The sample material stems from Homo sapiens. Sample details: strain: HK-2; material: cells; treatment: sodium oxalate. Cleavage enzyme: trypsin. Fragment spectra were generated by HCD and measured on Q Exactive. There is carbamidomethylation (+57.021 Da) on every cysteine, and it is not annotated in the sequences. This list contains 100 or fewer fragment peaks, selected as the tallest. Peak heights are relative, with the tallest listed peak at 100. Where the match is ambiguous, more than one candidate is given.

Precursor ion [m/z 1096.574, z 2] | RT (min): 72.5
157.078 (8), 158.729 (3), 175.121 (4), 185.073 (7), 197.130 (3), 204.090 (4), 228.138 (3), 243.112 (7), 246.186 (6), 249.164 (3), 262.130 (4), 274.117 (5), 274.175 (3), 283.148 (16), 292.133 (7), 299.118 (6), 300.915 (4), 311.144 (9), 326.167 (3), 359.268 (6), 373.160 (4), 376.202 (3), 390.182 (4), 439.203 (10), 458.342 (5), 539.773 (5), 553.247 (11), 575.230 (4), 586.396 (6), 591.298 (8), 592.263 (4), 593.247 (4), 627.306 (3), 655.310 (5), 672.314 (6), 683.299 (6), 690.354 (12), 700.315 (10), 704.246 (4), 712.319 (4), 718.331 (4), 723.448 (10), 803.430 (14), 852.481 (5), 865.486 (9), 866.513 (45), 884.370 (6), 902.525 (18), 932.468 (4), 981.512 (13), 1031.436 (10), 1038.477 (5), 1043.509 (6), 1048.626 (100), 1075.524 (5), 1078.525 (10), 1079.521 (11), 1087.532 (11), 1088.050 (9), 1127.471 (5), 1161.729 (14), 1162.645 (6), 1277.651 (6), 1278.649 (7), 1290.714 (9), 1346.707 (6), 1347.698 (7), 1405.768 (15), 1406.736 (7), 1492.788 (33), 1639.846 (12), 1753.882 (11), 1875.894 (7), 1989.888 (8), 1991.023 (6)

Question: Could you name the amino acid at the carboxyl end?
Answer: Lysine [K].

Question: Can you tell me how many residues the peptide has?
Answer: The peptide is 18 residues long.

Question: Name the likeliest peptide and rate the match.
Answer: FYQNFSDEIPVEHQVLVK - 0.99

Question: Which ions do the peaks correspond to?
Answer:
PV internal 197.130
QV internal 228.138
QN internal 243.112
y2 246.186
a2 283.148
YQ internal 292.133
b2 311.144
y3 359.268
QNF internal 390.182
b3 439.203
y4 458.342
b4 553.247
y5 586.396
a5 672.314
b5-NH3 683.299
b5 700.315
y6 723.448
y7 852.481
b7-H2O 884.370
y16-H2O^2 932.468
b8 1031.436
y9 1048.626
parent-H2O^2 1087.532
parent-NH3^2 1088.050
b9-NH3 1127.471
y10 1161.729
y12 1405.768
y13 1492.788
y14 1639.846
y15 1753.882